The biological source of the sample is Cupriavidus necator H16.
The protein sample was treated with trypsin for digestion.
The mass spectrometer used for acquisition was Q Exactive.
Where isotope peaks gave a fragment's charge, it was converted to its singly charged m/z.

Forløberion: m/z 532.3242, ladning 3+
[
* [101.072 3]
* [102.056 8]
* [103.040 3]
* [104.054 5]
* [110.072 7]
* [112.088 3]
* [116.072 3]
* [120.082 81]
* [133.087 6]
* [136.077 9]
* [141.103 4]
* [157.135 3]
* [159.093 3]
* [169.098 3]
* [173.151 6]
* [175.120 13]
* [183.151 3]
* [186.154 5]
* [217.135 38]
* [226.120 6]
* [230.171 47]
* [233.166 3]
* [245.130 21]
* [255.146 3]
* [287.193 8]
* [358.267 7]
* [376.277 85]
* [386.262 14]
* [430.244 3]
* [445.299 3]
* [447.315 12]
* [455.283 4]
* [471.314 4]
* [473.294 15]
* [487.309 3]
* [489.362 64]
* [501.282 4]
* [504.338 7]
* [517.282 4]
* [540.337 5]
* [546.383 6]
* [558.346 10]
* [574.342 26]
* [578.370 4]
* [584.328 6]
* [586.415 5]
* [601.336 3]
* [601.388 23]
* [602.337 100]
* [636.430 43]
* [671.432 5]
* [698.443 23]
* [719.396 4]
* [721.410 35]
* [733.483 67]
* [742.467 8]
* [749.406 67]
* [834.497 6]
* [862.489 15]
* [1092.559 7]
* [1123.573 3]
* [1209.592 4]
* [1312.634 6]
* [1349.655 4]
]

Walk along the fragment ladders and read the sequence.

The precursor, m/z 532.3242 with charge state 3+, has neutral mass 1593.951 Da.

The y series goes from the C-terminus, and its starting value is water plus a proton (19.018):
y1 376.277: +357.259 = K(+229.16)
y2 489.362: +113.085 = L/I
y3 636.430: +147.068 = F
y4 733.483: +97.053 = P
Step from the final y ion to the whole peptide (MH+): 861.48 = a stretch of undetermined residues

We read the b series from the N-terminus, starting from a proton (1.007):
b1 287.193: +286.186 = G with the terminal +229.16
b2 386.262: +99.069 = V
b3 473.294: +87.032 = S
b4 602.337: +129.043 = E
b5 749.406: +147.069 = F
b6 862.489: +113.083 = L/I

The peptide assignment is [TMT6plex]-GVSEFLPFIK[TMT6plex], for which the calculated mass is 1593.954 Da. The steps do not tell L from I, so the letters chosen there are not shown by the ladders.

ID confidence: confident, 99%
Assignments: 602.34 -> b4, 376.28 -> y1, 120.08 -> Imm-F, 749.41 -> b5, 733.48 -> y4, 489.36 -> y2, 230.17 -> intact tag, 636.43 -> y3, 217.14 -> int PF-CO, 721.41 -> a5, 574.34 -> a4, 245.13 -> int PF, 473.29 -> b3, 862.49 -> b6, 386.26 -> b2, 102.06 -> Imm-E, 287.19 -> b1, 358.27 -> a2, 834.50 -> a6, 584.33 -> b4-H2O, 455.28 -> b3-H2O, 445.30 -> a3